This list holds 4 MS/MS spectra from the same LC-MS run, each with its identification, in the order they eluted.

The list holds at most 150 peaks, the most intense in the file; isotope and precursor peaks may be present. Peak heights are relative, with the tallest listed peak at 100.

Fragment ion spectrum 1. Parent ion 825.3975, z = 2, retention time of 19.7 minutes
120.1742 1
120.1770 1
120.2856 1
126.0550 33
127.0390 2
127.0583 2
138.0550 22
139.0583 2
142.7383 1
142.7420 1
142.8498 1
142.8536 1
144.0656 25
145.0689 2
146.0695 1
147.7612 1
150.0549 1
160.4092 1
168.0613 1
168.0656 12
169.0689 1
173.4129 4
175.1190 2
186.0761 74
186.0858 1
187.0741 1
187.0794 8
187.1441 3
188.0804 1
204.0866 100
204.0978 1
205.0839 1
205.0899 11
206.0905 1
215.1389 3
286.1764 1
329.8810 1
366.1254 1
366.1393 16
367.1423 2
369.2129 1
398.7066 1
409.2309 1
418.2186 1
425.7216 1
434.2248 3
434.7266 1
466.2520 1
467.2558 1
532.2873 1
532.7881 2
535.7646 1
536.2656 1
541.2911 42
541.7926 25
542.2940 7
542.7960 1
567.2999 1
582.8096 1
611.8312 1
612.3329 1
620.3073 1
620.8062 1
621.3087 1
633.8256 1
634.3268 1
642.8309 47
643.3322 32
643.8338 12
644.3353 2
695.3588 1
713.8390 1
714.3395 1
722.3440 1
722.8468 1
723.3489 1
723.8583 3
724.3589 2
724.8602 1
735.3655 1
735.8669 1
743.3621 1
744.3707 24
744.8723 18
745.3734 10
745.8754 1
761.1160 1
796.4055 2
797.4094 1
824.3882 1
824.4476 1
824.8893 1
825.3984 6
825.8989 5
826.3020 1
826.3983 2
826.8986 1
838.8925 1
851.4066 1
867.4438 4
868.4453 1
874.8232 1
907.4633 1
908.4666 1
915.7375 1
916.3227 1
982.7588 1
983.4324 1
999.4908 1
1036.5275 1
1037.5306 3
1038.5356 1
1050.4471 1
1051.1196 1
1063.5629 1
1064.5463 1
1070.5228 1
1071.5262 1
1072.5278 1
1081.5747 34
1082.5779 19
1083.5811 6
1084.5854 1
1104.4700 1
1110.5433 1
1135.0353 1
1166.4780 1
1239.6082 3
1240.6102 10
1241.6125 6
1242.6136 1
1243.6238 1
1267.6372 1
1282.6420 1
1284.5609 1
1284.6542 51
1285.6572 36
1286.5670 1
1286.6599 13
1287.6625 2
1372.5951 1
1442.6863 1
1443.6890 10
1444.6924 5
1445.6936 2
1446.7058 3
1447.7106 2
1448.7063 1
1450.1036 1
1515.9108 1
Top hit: TIATQTGPHR with O-linked sugar of composition HexNAc2Hex1 (+568.212 Da); the site is not settled (confidence 90%)
Interpreted peaks: 175.12 -> y1 | 466.25 -> y4 | 567.30 -> y5 | 796.41 -> y7 | 867.44 -> y8 | 434.22 -> y8++ | 215.14 -> b2 | 187.14 -> a2 | 138.06 -> HexNAc fragment oxonium | 144.07 -> HexNAc fragment oxonium | 168.07 -> HexNAc-2H2O oxonium | 186.08 -> HexNAc-H2O oxonium | 204.09 -> HexNAc oxonium | 366.14 -> HexHexNAc oxonium | 541.29 -> Y0++ | 642.83 -> Y1++ | 1081.57 -> Y0 | 1284.65 -> Y1 | 825.40 -> precursor++ | 286.18 -> int IAT | 139.06 -> HexNAc fragment oxonium iso1 | 145.07 -> HexNAc fragment oxonium iso1 | 169.07 -> HexNAc-2H2O oxonium iso1 | 187.08 -> HexNAc-H2O oxonium iso1 | 188.08 -> HexNAc-H2O oxonium iso2 | 205.09 -> HexNAc oxonium iso1 | 367.14 -> HexHexNAc oxonium iso1 | 434.73 -> y8++ iso1 | 467.26 -> y4 iso1 | 541.79 -> Y0++ iso1 | 542.29 -> Y0++ iso2 | 542.80 -> Y0++ iso3 | 643.33 -> Y1++ iso1 | 643.83 -> Y1++ iso2 | 644.34 -> Y1++ iso3 | 797.41 -> y7 iso1 | 825.90 -> precursor++ iso1 | 826.40 -> precursor++ iso2 | 826.90 -> precursor++ iso3 | 868.45 -> y8 iso1 | 1082.58 -> Y0 iso1 | 1083.58 -> Y0 iso2 | 1084.59 -> Y0 iso3 | 1285.66 -> Y1 iso1 | 1286.66 -> Y1 iso2 | 1287.66 -> Y1 iso3

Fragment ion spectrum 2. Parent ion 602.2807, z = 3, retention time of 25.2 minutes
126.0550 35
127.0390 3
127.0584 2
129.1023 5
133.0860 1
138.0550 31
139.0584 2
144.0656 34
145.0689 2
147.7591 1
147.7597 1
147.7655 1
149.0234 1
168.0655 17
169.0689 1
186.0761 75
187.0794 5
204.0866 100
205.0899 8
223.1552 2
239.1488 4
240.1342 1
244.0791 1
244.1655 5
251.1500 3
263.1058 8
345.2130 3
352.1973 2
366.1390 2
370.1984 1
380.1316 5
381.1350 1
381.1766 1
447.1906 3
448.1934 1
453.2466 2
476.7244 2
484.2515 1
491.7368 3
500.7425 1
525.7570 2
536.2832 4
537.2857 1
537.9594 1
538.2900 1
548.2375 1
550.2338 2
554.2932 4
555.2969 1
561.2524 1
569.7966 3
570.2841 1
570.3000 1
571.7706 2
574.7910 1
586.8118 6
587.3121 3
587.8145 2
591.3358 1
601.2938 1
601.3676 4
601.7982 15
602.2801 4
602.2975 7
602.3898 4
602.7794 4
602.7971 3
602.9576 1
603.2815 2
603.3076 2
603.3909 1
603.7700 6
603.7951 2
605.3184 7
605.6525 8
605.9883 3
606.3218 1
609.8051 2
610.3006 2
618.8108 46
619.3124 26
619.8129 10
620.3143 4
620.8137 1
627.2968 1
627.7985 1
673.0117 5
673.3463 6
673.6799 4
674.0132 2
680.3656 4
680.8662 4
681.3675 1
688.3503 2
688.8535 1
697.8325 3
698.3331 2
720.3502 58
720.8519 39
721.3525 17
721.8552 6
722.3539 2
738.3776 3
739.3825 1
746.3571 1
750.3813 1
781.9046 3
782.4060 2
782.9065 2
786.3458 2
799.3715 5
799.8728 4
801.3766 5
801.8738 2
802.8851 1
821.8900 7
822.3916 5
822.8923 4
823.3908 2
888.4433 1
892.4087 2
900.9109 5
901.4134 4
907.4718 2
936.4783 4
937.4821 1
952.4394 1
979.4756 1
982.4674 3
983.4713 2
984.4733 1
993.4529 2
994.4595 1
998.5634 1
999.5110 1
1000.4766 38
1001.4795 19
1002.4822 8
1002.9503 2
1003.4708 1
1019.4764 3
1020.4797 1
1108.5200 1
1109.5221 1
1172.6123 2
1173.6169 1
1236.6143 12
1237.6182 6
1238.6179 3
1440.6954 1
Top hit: KESTDM[Oxidation]AITPK with O-linked sugar of composition HexNAc2Hex1 (+568.212 Da) (unlocalised) (confidence 90%)
Interpreted peaks: 244.17 -> y2 | 345.21 -> y3 | 979.48 -> y9 | 1108.52 -> y10 | 892.41 -> b8 | 993.45 -> b9 | 129.10 -> y1-H2O | 240.13 -> b2-H2O | 138.06 -> HexNAc fragment oxonium | 144.07 -> HexNAc fragment oxonium | 168.07 -> HexNAc-2H2O oxonium | 186.08 -> HexNAc-H2O oxonium | 204.09 -> HexNAc oxonium | 366.14 -> HexHexNAc oxonium | 618.81 -> Y0++ | 720.35 -> Y1++ | 1236.61 -> Y0 | 602.28 -> precursor+++ | 447.19 -> int DM[Oxidation]AI | 139.06 -> HexNAc fragment oxonium iso1 | 145.07 -> HexNAc fragment oxonium iso1 | 169.07 -> HexNAc-2H2O oxonium iso1 | 187.08 -> HexNAc-H2O oxonium iso1 | 205.09 -> HexNAc oxonium iso1 | 448.19 -> int DM[Oxidation]AI iso1 | 619.31 -> Y0++ iso1 | 619.81 -> Y0++ iso2 | 620.31 -> Y0++ iso3 | 720.85 -> Y1++ iso1 | 721.35 -> Y1++ iso2 | 721.86 -> Y1++ iso3 | 994.46 -> b9 iso1 | 1109.52 -> y10 iso1 | 1237.62 -> Y0 iso1 | 1238.62 -> Y0 iso2

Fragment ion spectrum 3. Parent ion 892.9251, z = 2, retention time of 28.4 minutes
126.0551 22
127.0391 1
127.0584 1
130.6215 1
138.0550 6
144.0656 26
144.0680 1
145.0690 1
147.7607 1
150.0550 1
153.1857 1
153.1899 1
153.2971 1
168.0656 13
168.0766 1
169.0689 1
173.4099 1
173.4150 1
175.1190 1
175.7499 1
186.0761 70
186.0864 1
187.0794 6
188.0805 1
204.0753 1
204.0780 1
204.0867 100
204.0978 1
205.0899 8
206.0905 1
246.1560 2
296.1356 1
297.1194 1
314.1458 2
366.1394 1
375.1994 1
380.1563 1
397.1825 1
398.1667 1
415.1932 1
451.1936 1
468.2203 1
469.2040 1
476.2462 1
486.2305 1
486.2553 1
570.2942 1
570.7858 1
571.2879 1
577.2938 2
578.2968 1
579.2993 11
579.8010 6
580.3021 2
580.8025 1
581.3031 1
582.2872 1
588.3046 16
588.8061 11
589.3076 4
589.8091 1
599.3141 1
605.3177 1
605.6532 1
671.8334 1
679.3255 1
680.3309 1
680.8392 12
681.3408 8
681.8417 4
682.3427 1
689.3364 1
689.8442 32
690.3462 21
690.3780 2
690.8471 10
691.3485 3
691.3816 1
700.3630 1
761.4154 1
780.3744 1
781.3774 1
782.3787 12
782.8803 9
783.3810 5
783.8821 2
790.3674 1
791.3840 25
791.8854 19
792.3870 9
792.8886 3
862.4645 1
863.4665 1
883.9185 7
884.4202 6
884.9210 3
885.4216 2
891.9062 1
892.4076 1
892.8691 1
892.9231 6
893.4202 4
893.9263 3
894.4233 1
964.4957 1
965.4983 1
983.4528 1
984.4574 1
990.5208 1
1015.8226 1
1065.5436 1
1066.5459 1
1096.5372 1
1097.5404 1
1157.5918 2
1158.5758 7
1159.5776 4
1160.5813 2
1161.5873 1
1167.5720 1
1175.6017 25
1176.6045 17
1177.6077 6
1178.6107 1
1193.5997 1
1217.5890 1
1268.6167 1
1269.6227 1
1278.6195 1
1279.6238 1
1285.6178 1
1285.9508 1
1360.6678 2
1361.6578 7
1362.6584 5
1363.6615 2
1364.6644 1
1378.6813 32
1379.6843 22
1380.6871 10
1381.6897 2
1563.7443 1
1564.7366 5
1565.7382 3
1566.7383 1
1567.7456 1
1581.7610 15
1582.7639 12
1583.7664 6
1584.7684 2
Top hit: QGQTALTTEAR + O-linked sugar of composition HexNAc3 (+609.238 Da) (site open) (confidence 90%)
Interpreted peaks: 246.16 -> y2 | 476.25 -> y4 | 577.29 -> y5 | 690.38 -> y6 | 862.46 -> y8 | 314.15 -> b3 | 297.12 -> b3-NH3 | 398.17 -> b4-NH3 | 469.20 -> b5-NH3 | 138.06 -> HexNAc fragment oxonium | 144.07 -> HexNAc fragment oxonium | 168.07 -> HexNAc-2H2O oxonium | 186.08 -> HexNAc-H2O oxonium | 204.09 -> HexNAc oxonium | 588.30 -> Y0++ | 689.84 -> Y1++ | 1175.60 -> Y0 | 1378.68 -> Y1 | 892.92 -> precursor++ | 186.09 -> int GQ | 145.07 -> HexNAc fragment oxonium iso1 | 169.07 -> HexNAc-2H2O oxonium iso1 | 187.08 -> HexNAc-H2O oxonium iso1 | 188.08 -> HexNAc-H2O oxonium iso2 | 205.09 -> HexNAc oxonium iso1 | 578.30 -> y5 iso1 | 588.81 -> Y0++ iso1 | 589.31 -> Y0++ iso2 | 589.81 -> Y0++ iso3 | 690.35 -> Y1++ iso1 | 690.85 -> Y1++ iso2 | 691.35 -> Y1++ iso3 | 691.38 -> y6 iso1 | 863.47 -> y8 iso1 | 893.42 -> precursor++ iso1 | 893.93 -> precursor++ iso2 | 894.42 -> precursor++ iso3 | 1176.60 -> Y0 iso1 | 1177.61 -> Y0 iso2 | 1178.61 -> Y0 iso3 | 1379.68 -> Y1 iso1 | 1380.69 -> Y1 iso2 | 1381.69 -> Y1 iso3

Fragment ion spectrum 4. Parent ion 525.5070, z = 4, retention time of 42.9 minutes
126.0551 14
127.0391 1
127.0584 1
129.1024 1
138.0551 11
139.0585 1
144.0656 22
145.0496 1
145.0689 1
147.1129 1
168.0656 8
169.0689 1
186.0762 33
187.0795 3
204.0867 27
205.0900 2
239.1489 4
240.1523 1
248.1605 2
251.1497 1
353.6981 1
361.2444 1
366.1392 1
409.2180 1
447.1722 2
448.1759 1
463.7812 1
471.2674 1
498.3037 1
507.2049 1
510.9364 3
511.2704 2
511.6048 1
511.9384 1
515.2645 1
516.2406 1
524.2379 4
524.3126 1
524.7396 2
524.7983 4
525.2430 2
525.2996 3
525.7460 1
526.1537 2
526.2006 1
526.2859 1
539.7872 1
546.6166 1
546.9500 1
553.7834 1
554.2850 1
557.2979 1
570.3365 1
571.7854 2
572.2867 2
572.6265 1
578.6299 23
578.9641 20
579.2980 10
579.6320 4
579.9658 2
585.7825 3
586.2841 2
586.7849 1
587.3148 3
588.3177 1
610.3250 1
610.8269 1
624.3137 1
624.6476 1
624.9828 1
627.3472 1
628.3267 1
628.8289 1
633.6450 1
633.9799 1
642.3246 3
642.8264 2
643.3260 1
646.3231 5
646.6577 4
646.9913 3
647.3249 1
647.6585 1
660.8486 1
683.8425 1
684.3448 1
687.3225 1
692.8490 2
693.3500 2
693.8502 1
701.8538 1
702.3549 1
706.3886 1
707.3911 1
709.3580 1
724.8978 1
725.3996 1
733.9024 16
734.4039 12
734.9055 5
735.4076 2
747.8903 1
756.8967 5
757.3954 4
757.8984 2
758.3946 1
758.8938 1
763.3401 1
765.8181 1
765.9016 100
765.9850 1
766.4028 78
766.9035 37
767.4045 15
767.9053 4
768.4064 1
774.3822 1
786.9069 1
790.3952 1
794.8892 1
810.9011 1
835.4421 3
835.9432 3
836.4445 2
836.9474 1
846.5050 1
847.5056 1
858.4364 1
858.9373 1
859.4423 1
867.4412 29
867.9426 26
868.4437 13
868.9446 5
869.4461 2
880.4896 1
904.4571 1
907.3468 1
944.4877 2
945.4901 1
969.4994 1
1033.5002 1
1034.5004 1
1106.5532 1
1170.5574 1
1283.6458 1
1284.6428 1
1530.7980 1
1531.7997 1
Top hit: LTRTDGIM[Oxidation]EHITK with O-linked sugar of composition HexNAc2Hex1 (+568.212 Da); the site is not settled (confidence 90%)
Interpreted peaks: 248.16 -> y2 | 361.24 -> y3 | 498.30 -> y4 | 944.49 -> y8 | 587.31 -> b5 | 1033.50 -> b9 | 585.78 -> b10++ | 642.32 -> b11++ | 692.85 -> b12++ | 129.10 -> y1-H2O | 880.49 -> y8-CH4SO | 571.79 -> y10-H2O++ | 969.50 -> b9-CH4SO | 1106.55 -> b10-CH4SO | 138.06 -> HexNAc fragment oxonium | 144.07 -> HexNAc fragment oxonium | 168.07 -> HexNAc-2H2O oxonium | 186.08 -> HexNAc-H2O oxonium | 204.09 -> HexNAc oxonium | 510.94 -> Y0+++ | 578.63 -> Y1+++ | 765.90 -> Y0++ | 867.44 -> Y1++ | 251.15 -> int HI | 139.06 -> HexNAc fragment oxonium iso1 | 145.07 -> HexNAc fragment oxonium iso1 | 169.07 -> HexNAc-2H2O oxonium iso1 | 187.08 -> HexNAc-H2O oxonium iso1 | 205.09 -> HexNAc oxonium iso1 | 511.27 -> Y0+++ iso1 | 511.60 -> Y0+++ iso2 | 511.94 -> Y0+++ iso3 | 572.29 -> y10-H2O++ iso1 | 578.96 -> Y1+++ iso1 | 579.30 -> Y1+++ iso2 | 579.63 -> Y1+++ iso3 | 586.28 -> b10++ iso1 | 586.78 -> b10++ iso2 | 588.32 -> b5 iso1 | 642.83 -> b11++ iso1 | 643.33 -> b11++ iso2 | 693.35 -> b12++ iso1 | 693.85 -> b12++ iso2 | 766.40 -> Y0++ iso1 | 766.90 -> Y0++ iso2 | 767.40 -> Y0++ iso3 | 867.94 -> Y1++ iso1 | 868.44 -> Y1++ iso2 | 868.94 -> Y1++ iso3 | 945.49 -> y8 iso1 | 1034.50 -> b9 iso1

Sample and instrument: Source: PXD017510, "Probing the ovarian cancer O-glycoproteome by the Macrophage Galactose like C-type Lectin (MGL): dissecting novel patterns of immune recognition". Taxon: Homo sapiens. Cell lysate or neuraminidase-treated conditioned medium digested with trypsin, C18 cleanup, neuraminidase, VVA lectin weak affinity chromatography enrichment of Tn glycopeptides, StageTip desalting; nanoLC Orbitrap Fusion with top-5 HCD and ETD fragmentation. Recorded for this sample: strain: OVCAR-3; material: total cell lysate; genotype: COSMC knockout (SimpleCell); medium: RPMI 1640 with 10% fetal calf serum; health: ovarian cancer; extract: VVA lectin weak affinity chromatography Tn-glycopeptide enrichment. Enzyme used for proteolysis: trypsin. Mass spectrometer: Orbitrap Fusion. Fragmentation method: HCD.